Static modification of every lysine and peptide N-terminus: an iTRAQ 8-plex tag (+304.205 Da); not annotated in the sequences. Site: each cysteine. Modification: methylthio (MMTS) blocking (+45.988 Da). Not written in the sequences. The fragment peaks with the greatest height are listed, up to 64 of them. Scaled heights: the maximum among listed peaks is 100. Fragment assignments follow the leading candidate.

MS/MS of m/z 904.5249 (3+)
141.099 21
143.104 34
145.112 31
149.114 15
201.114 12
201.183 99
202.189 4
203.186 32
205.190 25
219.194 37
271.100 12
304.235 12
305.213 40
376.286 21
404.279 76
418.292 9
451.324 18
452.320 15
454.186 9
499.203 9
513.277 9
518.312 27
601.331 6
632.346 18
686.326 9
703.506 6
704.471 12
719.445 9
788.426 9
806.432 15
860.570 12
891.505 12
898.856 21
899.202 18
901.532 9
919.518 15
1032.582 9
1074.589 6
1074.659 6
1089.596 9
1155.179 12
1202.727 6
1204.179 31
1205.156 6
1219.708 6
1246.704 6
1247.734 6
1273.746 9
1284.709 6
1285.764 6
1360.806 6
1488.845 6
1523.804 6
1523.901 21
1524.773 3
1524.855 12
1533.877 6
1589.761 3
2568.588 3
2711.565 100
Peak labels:
451.32	y1
704.47	y4
860.57	y5
1523.90	y11
404.28	b1
806.43	b5
919.52	b6
1032.58	b7
788.43	b5-H2O
376.29	a1
898.86	precursor-NH3+++
305.21	intact tag
ID: VNNSSLIGVGYTQTLRPGVK 90%
Precursor error: -2.3 ppm
Bonds covered: 8 of 19
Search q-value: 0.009
Protein's organism: Homo sapiens
Observed mass: 2710.553 Da
Residues the ladder does not order: N2-S5, G8-V9, G10-L15, P17-V19

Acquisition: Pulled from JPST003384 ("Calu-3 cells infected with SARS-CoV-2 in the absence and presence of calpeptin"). The origin of the sample is Homo sapiens. Proteins were subjected to digestion with trypsin. Spectra were acquired on TripleTOF 5600.